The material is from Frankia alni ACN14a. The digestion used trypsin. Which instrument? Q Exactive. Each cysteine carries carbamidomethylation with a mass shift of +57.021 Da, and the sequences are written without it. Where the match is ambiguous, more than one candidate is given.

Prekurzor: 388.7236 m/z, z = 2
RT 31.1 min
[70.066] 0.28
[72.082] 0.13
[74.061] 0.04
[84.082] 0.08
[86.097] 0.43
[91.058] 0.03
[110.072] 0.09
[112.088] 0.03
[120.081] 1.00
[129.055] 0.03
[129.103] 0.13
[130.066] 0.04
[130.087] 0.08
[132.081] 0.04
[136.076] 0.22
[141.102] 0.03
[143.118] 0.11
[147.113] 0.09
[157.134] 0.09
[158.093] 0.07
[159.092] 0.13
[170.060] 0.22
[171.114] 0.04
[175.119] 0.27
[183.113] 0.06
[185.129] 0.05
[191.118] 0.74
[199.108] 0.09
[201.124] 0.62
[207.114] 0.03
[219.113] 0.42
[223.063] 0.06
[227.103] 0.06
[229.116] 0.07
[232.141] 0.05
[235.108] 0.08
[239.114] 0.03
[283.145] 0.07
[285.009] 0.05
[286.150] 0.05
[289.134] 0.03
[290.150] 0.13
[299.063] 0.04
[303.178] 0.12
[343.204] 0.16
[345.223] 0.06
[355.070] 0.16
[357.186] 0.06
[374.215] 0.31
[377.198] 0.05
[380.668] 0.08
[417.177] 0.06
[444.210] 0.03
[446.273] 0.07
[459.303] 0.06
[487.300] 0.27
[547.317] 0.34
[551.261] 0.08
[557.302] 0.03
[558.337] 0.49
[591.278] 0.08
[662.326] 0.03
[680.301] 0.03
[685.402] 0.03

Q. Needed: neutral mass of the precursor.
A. 775.433 Da [(m/z − 1.00728) × 2].

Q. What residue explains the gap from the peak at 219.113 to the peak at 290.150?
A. It works out to 71.037, which fits alanine (A) (residue mass 71.037).

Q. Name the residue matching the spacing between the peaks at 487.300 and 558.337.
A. The match is alanine (A): gap 71.037, residue mass 71.037.

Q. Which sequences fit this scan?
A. AFALAGAR
Match confidence: secure, 98%

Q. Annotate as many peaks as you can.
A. 175.119 is y1 +R, 303.178 is y3 +GA, 374.215 is y4 +A, 487.300 is y5 +L, 558.337 is y6 +A, 219.113 is b2 +AF, 290.150 is b3 +A, 158.093 is y1-17, 286.150 is y3-17, 357.186 is y4-17, 191.118 is a2, 157.134 is int AL-28, 185.129 is int AL, 86.097 is immonium L/I, 112.088 is immonium R-17, 120.081 is immonium F